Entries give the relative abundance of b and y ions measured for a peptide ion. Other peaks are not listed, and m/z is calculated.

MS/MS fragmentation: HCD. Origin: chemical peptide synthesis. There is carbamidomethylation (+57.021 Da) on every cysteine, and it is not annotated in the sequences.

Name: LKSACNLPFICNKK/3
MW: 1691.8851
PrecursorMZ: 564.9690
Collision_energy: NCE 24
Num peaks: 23
147.113 20 y(1)
242.186 130 b(2)
329.218 10 b(3)
331.686 20 y(5)++
337.668 60 b(6)++
394.210 60 b(7)++
442.737 30 b(8)++
453.747 330 y(7)++
510.289 20 y(8)++
516.271 20 b(9)++
549.281 70 y(4)
560.286 20 b(5)
647.326 40 y(10)++
662.365 70 y(5)
674.329 190 b(6)
682.844 60 y(11)++
726.360 999 y(12)++
773.897 10 b(13)++
787.413 120 b(7)
790.408 70 y(13)++
809.434 90 y(6)
906.487 440 y(7)
1031.534 20 b(9)

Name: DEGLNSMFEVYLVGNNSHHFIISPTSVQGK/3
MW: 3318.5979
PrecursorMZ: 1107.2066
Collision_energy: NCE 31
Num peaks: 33
147.113 70 y(1)
204.134 140 y(2)
245.077 440 b(2)
302.098 999 b(3)
332.193 260 y(3)
415.182 190 b(4)
431.261 70 y(4)
518.293 130 y(5)
529.225 70 b(5)
616.257 140 b(6)
619.341 50 y(6)
716.394 370 y(7)
747.298 70 b(7)
803.426 450 y(8)
894.366 50 b(8)
911.963 549 y(17)++
916.510 210 y(9)
961.498 280 y(18)++
1018.040 240 y(19)++
1029.594 120 y(10)
1099.571 529 y(20)++
1122.477 40 b(10)
1149.105 280 y(21)++
1176.662 180 y(11)
1213.627 210 y(22)++
1287.161 330 y(23)++
1313.721 180 y(12)
1352.681 120 y(24)++
1396.197 110 y(25)++
1445.179 60 b(26)++
1453.219 100 y(26)++
1538.271 40 y(28)++
1822.919 110 y(17)

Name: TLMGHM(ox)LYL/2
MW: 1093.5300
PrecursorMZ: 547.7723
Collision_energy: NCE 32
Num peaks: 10
132.102 729 y(1)
215.139 999 b(2)
295.165 490 y(2)
344.151 210 b(6)++
540.260 190 b(5)
687.295 739 b(6)
692.344 140 y(5)
800.379 989 b(7)
880.406 370 y(7)
963.443 190 b(8)

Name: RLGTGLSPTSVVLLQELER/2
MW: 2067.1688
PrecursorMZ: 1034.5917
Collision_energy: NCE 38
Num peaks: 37
175.119 999 y(1)
270.192 50 b(2)
304.162 90 y(2)
327.214 30 b(3)
417.246 390 y(3)
428.262 20 b(4)
442.253 20 b(9)++
485.283 60 b(5)
485.769 60 b(10)++
535.304 140 b(11)++
546.288 80 y(4)
584.838 220 b(12)++
598.367 110 b(6)
641.380 120 b(13)++
674.347 110 y(5)
685.399 200 b(7)
692.396 20 y(12)++
787.431 120 y(6)
826.473 20 b(16)++
883.500 90 b(9)
900.515 120 y(7)
970.532 170 b(10)
999.583 140 y(8)
1069.600 300 b(11)
1098.652 60 y(9)
1168.668 320 b(12)
1185.684 110 y(10)
1281.753 220 b(13)
1286.731 50 y(11)
1383.784 340 y(12)
1394.837 120 b(14)
1470.816 160 y(13)
1522.895 50 b(15)
1640.922 50 y(15)
1651.938 70 b(16)
1798.991 30 y(17)
1894.064 30 b(18)

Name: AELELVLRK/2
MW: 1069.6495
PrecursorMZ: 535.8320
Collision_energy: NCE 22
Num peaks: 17
147.113 130 y(1)
201.087 350 b(2)
303.214 110 y(2)
314.171 190 b(3)
379.250 40 y(6)++
416.298 170 y(3)
435.792 999 y(7)++
443.214 190 b(4)
462.779 240 b(8)++
500.314 130 y(8)++
515.366 310 y(4)
556.298 140 b(5)
628.450 450 y(5)
655.366 80 b(6)
757.493 480 y(6)
870.577 380 y(7)
924.551 210 b(8)

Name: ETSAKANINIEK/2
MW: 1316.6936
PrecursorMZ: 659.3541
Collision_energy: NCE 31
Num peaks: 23
147.113 609 y(1)
231.098 150 b(2)
276.155 639 y(2)
318.130 110 b(3)
389.167 80 b(4)
389.239 270 y(3)
408.217 40 b(8)++
500.793 150 y(9)++
503.282 330 y(4)
517.262 50 b(5)
521.780 90 b(10)++
544.309 599 y(10)++
588.299 80 b(6)
594.833 539 y(11)++
616.366 90 y(5)
702.342 90 b(7)
730.409 320 y(6)
801.446 999 y(7)
815.426 110 b(8)
1000.579 190 y(9)
1042.553 110 b(10)
1087.611 230 y(10)
1171.595 140 b(11)

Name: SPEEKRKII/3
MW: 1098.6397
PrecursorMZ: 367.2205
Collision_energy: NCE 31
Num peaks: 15
132.102 410 y(1)
185.092 178 b(2)
245.186 109 y(2)
314.135 41 b(3)
329.242 260 y(5)++
373.281 41 y(3)
393.763 205 y(6)++
428.238 27 b(7)++
458.285 671 y(7)++
484.780 55 b(8)++
506.811 999 y(8)++
529.382 205 y(4)
657.477 492 y(5)
786.520 657 y(6)
915.562 698 y(7)

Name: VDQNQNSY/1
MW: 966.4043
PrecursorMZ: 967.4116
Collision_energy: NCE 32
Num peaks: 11
182.081 50 y(1)
215.103 210 b(2)
269.113 180 y(2)
343.161 779 b(3)
383.156 130 y(3)
457.204 999 b(4)
511.215 140 y(4)
585.263 729 b(5)
625.258 50 y(5)
699.306 190 b(6)
786.338 110 b(7)

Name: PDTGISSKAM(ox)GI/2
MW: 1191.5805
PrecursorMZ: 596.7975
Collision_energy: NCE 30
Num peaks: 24
132.102 30 y(1)
189.123 70 y(2)
213.087 869 b(2)
314.135 390 b(3)
336.159 90 y(3)
371.156 380 b(4)
407.196 70 y(4)
429.222 30 b(9)++
484.240 280 b(5)
502.740 120 b(10)++
531.250 80 b(11)++
535.291 110 y(5)
571.272 70 b(6)
622.323 230 y(6)
658.304 30 b(7)
709.355 999 y(7)
786.399 60 b(8)
822.439 170 y(8)
857.436 60 b(9)
879.460 360 y(9)
980.508 490 y(10)
1004.472 30 b(10)
1061.493 10 b(11)
1095.535 270 y(11)

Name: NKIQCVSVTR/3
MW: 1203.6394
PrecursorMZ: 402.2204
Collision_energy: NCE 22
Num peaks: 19
175.119 40 y(1)
231.637 30 y(4)++
242.648 10 b(4)++
243.145 30 b(2)
276.167 100 y(2)
322.663 120 b(5)++
356.229 20 b(3)
361.187 40 y(6)++
372.197 20 b(6)++
375.235 150 y(3)
415.713 20 b(7)++
462.267 999 y(4)
481.758 20 y(8)++
484.288 60 b(4)
545.805 60 y(9)++
561.336 130 y(5)
644.318 170 b(5)
721.366 50 y(6)
743.387 20 b(6)

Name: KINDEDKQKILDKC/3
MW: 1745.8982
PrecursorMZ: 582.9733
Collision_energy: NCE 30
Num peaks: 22
179.048 942 y(1)
242.186 77 b(2)
307.143 288 y(2)
388.720 134 y(6)++
422.170 250 y(3)
471.256 211 b(4)
516.797 442 y(8)++
535.254 480 y(4)
550.291 461 b(9)++
606.833 250 b(10)++
638.832 134 y(10)++
648.339 461 y(5)
696.345 154 y(11)++
715.326 403 b(6)
720.888 538 b(12)++
753.367 999 y(12)++
776.433 442 y(6)
784.936 576 b(13)++
809.909 942 y(13)++
843.421 269 b(7)
904.492 115 y(7)
971.479 231 b(8)

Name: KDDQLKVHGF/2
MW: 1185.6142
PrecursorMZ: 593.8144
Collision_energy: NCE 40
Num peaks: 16
166.086 240 y(1)
223.108 120 y(2)
244.129 226 b(2)
359.156 160 b(3)
360.167 999 y(3)
459.235 120 y(4)
482.764 93 b(8)++
487.215 53 b(4)
587.330 133 y(5)
600.299 107 b(5)
700.414 80 y(6)
728.394 80 b(6)
827.462 40 b(7)
828.473 40 y(7)
943.500 40 y(8)
1058.526 67 y(9)

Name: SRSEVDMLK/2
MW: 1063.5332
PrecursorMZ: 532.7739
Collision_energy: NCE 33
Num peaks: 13
147.113 360 y(1)
244.140 20 b(2)
260.197 130 y(2)
337.659 40 b(6)++
391.237 100 y(3)
460.215 60 b(4)
506.264 20 y(4)
559.283 40 b(5)
605.333 10 y(5)
674.310 999 b(6)
805.351 569 b(7)
821.407 40 y(7)
918.435 210 b(8)

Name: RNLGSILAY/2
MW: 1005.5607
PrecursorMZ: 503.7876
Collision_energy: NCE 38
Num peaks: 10
182.081 709 y(1)
253.118 240 y(2)
264.648 10 b(5)++
271.151 10 b(2)
384.235 10 b(3)
441.257 30 b(4)
528.289 370 b(5)
641.373 999 b(6)
754.457 529 b(7)
825.494 190 b(8)